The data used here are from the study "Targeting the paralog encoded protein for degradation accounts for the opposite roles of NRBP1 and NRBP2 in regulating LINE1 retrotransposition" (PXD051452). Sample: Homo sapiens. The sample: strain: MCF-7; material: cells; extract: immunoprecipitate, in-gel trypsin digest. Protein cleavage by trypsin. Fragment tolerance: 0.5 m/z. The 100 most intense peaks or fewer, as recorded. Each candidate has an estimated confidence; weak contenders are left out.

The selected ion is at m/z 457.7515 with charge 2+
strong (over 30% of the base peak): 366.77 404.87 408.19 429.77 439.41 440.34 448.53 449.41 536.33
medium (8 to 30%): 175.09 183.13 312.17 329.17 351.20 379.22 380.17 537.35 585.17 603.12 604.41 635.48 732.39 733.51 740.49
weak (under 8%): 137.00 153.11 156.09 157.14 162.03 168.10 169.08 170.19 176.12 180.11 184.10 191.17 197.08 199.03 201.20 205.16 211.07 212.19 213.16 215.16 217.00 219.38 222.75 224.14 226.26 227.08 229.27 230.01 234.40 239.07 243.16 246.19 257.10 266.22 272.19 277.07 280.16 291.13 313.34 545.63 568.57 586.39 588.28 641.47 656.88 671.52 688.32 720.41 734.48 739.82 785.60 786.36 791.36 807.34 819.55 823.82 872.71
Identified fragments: nothing assigned
Ranking: no reliable match
Precursor neutral mass: 913.488 Da